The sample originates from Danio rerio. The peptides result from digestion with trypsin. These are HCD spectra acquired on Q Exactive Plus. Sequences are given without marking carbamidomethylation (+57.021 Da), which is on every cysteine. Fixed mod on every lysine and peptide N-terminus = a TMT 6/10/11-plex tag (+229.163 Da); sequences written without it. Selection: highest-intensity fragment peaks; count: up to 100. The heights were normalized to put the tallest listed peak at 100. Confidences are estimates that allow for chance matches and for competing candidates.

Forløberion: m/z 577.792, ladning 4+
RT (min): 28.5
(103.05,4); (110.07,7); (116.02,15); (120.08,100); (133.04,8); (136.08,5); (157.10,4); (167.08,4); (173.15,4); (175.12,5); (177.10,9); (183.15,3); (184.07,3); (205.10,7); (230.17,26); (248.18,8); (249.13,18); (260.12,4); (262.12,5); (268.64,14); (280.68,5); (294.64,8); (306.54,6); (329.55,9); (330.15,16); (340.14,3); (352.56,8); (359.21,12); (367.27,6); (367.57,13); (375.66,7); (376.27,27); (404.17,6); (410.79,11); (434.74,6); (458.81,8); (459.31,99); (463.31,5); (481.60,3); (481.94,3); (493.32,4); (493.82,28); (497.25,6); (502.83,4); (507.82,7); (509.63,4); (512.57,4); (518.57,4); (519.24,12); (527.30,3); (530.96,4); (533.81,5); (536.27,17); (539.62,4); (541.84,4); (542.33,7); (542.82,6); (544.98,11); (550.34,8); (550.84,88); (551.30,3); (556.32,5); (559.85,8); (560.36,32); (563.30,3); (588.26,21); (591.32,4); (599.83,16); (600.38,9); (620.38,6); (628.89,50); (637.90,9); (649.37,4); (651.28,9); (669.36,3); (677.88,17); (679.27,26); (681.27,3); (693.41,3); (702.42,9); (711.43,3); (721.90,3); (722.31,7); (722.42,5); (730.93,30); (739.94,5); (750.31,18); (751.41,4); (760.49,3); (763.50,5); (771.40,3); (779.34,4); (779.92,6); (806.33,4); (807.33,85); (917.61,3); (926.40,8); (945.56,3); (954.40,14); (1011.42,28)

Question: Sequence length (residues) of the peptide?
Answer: The peptide is 14 residues long.

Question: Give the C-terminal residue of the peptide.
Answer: K = lysine.

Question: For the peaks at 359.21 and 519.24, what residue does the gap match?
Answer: Gap 160.03: cysteine (C) with carbamidomethylation, residue mass 160.03.

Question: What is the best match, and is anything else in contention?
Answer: ECCAGFGVNS(ph)PSKK
Posterior probability: 0.99

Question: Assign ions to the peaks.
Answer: immonium F at 120.08 | immonium C(cam) at 133.04 | GV internal at 157.10 | GF-CO internal at 177.10 | GF internal at 205.10 | tag ion at 230.17 | GFG internal at 262.12 | y4+++ at 306.54 | b1 at 359.21 | y2++ at 367.27 | y1 at 376.27 | y3++ at 410.79 | y4++ at 459.31 | y5-H3PO4++ at 493.82 | b2 at 519.24 | y5-H2O++ at 533.81 | y6-H3PO4++ at 550.84 | y6-NH3++ at 591.32 | y6++ at 599.83 | y7-H3PO4++ at 600.38 | y8-H3PO4++ at 628.89 | y7++ at 649.37 | a3 at 651.28 | y8-NH3++ at 669.36 | y8++ at 677.88 | b3 at 679.27 | y9-H3PO4++ at 702.42 | a4 at 722.31 | y10-H3PO4++ at 730.93 | b4 at 750.31 | y9++ at 751.41 | a5 at 779.34 | y10++ at 779.92 | b5 at 807.33 | y4 at 917.61 | a6 at 926.40 | b6 at 954.40 | b7 at 1011.42

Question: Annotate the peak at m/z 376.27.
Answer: m/z 376.27 corresponds to y1, i.e. the last residue (K), charge 1+.

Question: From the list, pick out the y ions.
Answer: y1, y2, y3, y4, y6, y7, y8, y9 and y10.

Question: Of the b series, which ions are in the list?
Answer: b1, b2, b3, b4, b5, b6 and b7.

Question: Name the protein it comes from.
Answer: HEAT repeat-containing 3 (heatr3, Q6P3I0), residues 132 to 145.